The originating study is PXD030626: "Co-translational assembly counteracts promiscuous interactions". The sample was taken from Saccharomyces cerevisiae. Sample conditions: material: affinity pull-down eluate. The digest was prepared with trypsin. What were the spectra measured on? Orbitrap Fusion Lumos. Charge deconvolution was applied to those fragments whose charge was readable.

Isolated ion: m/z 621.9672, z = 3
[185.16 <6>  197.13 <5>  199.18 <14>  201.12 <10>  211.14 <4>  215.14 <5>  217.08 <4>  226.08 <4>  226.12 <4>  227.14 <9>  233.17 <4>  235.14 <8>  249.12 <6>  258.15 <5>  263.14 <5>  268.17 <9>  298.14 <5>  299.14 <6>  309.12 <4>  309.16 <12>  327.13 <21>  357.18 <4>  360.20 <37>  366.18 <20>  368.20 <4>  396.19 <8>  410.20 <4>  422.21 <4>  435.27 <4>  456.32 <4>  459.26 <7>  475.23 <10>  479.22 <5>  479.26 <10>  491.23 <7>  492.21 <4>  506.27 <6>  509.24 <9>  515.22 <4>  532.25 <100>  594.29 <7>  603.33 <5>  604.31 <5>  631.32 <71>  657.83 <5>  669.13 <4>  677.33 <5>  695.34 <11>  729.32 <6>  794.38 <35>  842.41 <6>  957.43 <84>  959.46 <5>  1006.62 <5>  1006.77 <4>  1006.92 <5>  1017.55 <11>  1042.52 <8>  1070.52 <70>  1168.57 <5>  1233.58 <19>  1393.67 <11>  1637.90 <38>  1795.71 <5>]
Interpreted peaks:
ion	m/z
y_3 +GQR	360.20
y_4 +D	475.23
y_5 +G	532.25
y_6 +V	631.32
y_7 +Y	794.38
b_3 +DIH	366.18
b_4 +I	479.26
b_5 +D	594.29
b_6 +T	695.34
b_7 +F	842.41
b_8 +D	957.43
b_8 2+	479.22
b_9 +L	1070.52
b_10 +Y	1233.58
y_5-NH3	515.22
b_6-H2O	677.33
b_11-H2O 2+	657.83
a_2	201.12
a_9	1042.52
DT internal	217.08
YV-CO internal	235.14
TF internal	249.12
YV internal	263.14
Peptide: DIHIDTFDLYVGDGQR
Match confidence: 0.99
Alternatives: none close
Mods: none | Share of listed intensity explained: 65% | Species: Saccharomyces cerevisiae | Measured neutral mass: 1862.880 Da | Stretches of unproven order: D1-H3, G14-R16